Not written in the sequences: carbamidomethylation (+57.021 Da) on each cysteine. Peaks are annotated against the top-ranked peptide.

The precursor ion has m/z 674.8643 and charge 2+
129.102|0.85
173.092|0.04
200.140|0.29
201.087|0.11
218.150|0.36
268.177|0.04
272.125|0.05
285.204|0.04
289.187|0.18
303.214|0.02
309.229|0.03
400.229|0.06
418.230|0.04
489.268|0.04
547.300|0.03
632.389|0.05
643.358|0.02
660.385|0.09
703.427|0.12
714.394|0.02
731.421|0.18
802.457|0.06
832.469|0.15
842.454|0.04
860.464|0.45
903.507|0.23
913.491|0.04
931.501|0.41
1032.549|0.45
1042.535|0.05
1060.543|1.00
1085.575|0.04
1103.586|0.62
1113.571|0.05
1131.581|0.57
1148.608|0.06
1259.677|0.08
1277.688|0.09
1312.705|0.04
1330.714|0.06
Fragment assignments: 218.150 y2 +KA; 289.187 y3 +A; 418.230 y4 +E; 489.268 y5 +A; 285.204 b2 +KR; 400.229 b3 +D; 547.300 b4 +F; 660.385 b5 +L; 731.421 b6 +A; 860.464 b7 +E; 931.501 b8 +A; 1060.543 b9 +E; 1131.581 b10 +A; 1259.677 b11 +K; 200.140 y2-H2O; 268.177 b2-NH3; 643.358 b5-NH3; 714.394 b6-NH3; 842.454 b7-H2O; 913.491 b8-H2O; 1042.535 b9-H2O; 1113.571 b10-H2O; 632.389 a5; 703.427 a6; 832.469 a7; 903.507 a8; 1032.549 a9; 1103.586 a10; 173.092 internal AE-CO; 201.087 internal AE; 272.125 internal AEA
Putative IDs:
* KRDFLAEAEAKA (confidence 99%)
Elemental formula: C59H97N17O19
Theoretical neutral mass: 1347.7147 Da
Backbone bonds with an ion: 10 of 11
Source protein: Large ribosomal subunit protein uL3 (rpl-3, P50880)
Residues: 390-401
Observed mass: 1347.714 Da

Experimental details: Origin (species): Caenorhabditis elegans. Conditions of this sample: strain: syp-4::ha(ie29); gfp::cosa-1(meIs8); genotype: HA-tagged SYP-4, GFP-tagged COSA-1; material: meiotic nuclei from germline; time: young adult (48 hours after L1); medium: peptone-enriched nematode growth medium with E. coli OP50; treatment: bait: anti-HA antibody (SYP-4::HA); extract: anti-HA immunoprecipitation, in-gel digestion. The digest was prepared with chymotrypsin.